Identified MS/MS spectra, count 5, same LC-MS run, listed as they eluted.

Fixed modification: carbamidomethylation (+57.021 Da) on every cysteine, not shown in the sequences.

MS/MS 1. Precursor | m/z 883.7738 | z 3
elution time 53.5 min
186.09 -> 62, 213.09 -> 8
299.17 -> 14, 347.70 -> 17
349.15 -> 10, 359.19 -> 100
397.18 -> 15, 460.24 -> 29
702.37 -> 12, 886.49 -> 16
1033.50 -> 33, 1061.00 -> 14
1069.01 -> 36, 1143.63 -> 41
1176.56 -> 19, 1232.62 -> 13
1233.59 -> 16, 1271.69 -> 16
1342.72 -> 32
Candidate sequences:
* GQLDVATFNTESWDRLEVTQPDK (high)
Bonds covered: 6 of 22; Residues whose order the peaks leave open: G1-Q2, D4-V5, T7-E11, S12-Q20, P21-K23
Identified fragments: 186.09 = b2, 213.09 = int(PD), 299.17 = b3, 359.19 = y3, 1033.50 = y17^2+, 1069.01 = y18^2+, 1176.56 = b11, 1232.62 = y21^2+
Likely co-fragmented peptide: FGGYAQSGLLAEITPDK (2+, m/z 883.96): 460.24 = y4, 702.37 = y6, 886.49 = y8, 1143.63 = y11, 1271.69 = y12, 1342.72 = y13

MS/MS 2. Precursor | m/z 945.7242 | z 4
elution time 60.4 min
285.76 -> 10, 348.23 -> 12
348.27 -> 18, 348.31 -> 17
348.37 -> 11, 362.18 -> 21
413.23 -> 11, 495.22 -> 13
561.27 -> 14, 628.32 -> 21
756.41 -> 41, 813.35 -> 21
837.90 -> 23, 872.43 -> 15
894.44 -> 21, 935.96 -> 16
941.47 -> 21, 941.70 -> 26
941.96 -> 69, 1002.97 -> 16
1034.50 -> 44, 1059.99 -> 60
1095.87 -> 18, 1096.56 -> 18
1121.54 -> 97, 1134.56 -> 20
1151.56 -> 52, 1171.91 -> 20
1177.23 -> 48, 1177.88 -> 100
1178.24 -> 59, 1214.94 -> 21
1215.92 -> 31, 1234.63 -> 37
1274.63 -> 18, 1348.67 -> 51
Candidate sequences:
* HIEDGFNPGARIGYFLTDDLSLNLSYDKTNHTR (high)
Bonds covered: 14 of 32; Residues whose order the peaks leave open: E3-D4, G5-N7, P8-F15, T17-D19, L20-L22, Y26-D27, T29-N30, H31-R33
Identified fragments: 362.18 = b3-18, 413.23 = y3, 495.22 = b4, 561.27 = y9^2+, 628.32 = y5, 756.41 = y6, 813.35 = b7, 837.90 = b15^2+, 894.44 = b16^2+, 935.96 = b17-18^2+, 941.47 = precursor-17^4+, 1034.50 = y8, 1059.99 = b19^2+, 1095.87 = y29^3+, 1121.54 = y9, 1151.56 = b21-17^2+, 1177.23 = y31^3+, 1214.94 = y32^3+, 1234.63 = y10, 1348.67 = y11

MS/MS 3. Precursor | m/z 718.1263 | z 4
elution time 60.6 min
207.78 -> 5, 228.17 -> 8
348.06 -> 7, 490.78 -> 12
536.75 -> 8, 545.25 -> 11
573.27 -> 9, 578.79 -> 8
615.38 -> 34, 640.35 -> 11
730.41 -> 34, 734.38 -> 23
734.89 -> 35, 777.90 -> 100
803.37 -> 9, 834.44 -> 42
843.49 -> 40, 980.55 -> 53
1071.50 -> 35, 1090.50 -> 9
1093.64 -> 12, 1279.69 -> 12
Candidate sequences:
* VKTDEETGQTIISGMGELHLDILVDR (high)
Bonds covered: 12 of 25; Residues whose order the peaks leave open: V1-K2, T3-T7, G8-T10, G14-M15, G16-E17, I22-R26
Identified fragments: 228.17 = b2, 490.78 = y8^2+, 545.25 = b10^2+, 615.38 = y5, 640.35 = y11^2+, 730.41 = y6, 734.38 = y13^2+, 734.89 = y13^2+ isotope, 777.90 = y14^2+, 803.37 = b7, 834.44 = y15^2+, 843.49 = y7, 980.55 = y8, 1071.50 = b10-18, 1093.64 = y9, 1279.69 = y11

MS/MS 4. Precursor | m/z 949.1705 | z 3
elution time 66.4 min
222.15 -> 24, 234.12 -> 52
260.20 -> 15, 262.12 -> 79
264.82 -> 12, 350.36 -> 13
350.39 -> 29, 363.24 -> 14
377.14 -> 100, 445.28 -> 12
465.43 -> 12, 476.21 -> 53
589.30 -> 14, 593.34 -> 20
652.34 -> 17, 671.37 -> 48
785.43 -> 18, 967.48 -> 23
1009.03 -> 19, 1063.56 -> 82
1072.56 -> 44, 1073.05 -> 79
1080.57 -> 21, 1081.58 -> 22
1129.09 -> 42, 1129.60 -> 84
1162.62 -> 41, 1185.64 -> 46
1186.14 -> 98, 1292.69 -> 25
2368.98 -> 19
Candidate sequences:
* NFDVLIEEAGLADRGTFVINPEGQIK (high)
Bonds covered: 9 of 25; Residues whose order the peaks leave open: N1-F2, E7-I19, P21-E22, G23-Q24, I25-K26
Identified fragments: 234.12 = a2, 260.20 = y2, 262.12 = b2, 377.14 = b3, 445.28 = y4, 476.21 = b4, 589.30 = b5, 671.37 = y6, 785.43 = y7, 1063.56 = y20-18^2+, 1072.56 = y20^2+, 1073.05 = y20^2+ isotope, 1129.09 = y21^2+, 1129.60 = y21^2+ isotope, 1185.64 = y22^2+, 1186.14 = y22^2+ isotope, 1292.69 = y24^2+

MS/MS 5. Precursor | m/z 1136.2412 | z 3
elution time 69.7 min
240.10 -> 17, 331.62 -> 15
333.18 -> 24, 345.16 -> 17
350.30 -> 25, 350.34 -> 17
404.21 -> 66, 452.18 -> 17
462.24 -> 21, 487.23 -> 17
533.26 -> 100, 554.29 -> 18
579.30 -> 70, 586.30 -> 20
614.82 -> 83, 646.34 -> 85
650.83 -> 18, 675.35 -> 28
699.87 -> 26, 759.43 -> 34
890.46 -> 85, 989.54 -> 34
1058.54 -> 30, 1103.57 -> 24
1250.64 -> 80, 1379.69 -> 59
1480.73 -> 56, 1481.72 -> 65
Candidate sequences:
* FGVSAAAASAGPAVAAVAAEEQTEFNVMLLEAGEK (high)
Bonds covered: 14 of 34; Residues whose order the peaks leave open: F1-A5, S9-A13, V14-Q22, G33-K35
Identified fragments: 333.18 = y3, 345.16 = int(NVM), 404.21 = y4, 462.24 = b5, 533.26 = y5, 586.30 = b7-18, 646.34 = y6, 675.35 = b8, 759.43 = y7, 890.46 = y8, 989.54 = y9, 1058.54 = b13, 1103.57 = y10, 1250.64 = y11, 1379.69 = y12, 1480.73 = y13, 1481.72 = y13 isotope

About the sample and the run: For digestion, trypsin was used. Mass spectrometer: Q Exactive.